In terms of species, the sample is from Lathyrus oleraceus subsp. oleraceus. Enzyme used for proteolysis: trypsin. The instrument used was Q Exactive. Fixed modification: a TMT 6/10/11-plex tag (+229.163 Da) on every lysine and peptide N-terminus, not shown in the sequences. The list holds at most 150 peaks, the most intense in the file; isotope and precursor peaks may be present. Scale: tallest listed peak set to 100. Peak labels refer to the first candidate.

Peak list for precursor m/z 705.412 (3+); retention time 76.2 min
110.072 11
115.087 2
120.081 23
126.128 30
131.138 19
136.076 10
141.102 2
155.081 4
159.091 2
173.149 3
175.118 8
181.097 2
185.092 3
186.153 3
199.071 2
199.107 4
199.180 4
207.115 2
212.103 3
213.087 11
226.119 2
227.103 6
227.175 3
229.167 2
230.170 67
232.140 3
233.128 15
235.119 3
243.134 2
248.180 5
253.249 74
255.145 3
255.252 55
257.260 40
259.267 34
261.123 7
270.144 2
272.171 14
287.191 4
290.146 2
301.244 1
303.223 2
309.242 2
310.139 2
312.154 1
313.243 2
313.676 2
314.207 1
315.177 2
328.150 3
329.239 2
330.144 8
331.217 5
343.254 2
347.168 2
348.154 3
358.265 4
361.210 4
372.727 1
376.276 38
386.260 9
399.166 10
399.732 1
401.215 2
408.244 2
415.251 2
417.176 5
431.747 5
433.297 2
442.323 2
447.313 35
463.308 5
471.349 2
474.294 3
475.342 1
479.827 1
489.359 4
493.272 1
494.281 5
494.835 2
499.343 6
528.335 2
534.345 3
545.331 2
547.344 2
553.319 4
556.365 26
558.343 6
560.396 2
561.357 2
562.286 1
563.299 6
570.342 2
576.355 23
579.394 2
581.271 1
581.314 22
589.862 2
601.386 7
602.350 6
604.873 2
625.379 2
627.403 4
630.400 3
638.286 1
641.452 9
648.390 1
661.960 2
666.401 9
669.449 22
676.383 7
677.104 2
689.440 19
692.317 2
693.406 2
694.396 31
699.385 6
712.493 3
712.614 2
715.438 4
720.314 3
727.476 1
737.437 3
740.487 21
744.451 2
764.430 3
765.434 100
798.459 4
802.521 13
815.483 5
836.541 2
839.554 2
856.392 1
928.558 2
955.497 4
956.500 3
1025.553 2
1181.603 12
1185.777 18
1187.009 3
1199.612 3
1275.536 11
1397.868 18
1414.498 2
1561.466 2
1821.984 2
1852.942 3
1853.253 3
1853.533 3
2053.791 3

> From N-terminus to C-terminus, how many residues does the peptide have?
Length: 15 residues.

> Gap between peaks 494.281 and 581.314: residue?
The residue matching the gap of 87.033 is serine (S), residue mass 87.032.

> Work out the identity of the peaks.
m/z 376.276: y1 +K
m/z 447.313: y2 +A
m/z 576.355: y3 +E
m/z 689.440: y4 +L
m/z 802.521: y5 +L
m/z 331.217: b1 +T
m/z 494.281: b2 +Y
m/z 581.314: b3 +S
m/z 694.396: b4 +I
m/z 765.434: b5 +A
m/z 1025.553: b7 +PY
m/z 1199.612: b9 +SS
m/z 358.265: y1-H2O
m/z 558.343: y3-H2O
m/z 563.299: b3-H2O
m/z 676.383: b4-H2O
m/z 1181.603: b9-H2O
m/z 303.223: a1
m/z 553.319: a3
m/z 666.401: a4
m/z 737.437: a5
m/z 314.207: internal SIL
m/z 330.144: internal PYS-H2O
m/z 348.154: internal PYS
m/z 136.076: immonium Y
m/z 230.170: cleaved tag
m/z 126.128: reporter ion
m/z 131.138: reporter ion

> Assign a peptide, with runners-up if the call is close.
TYSIAPYSSILLEAK
Probability correct: 99%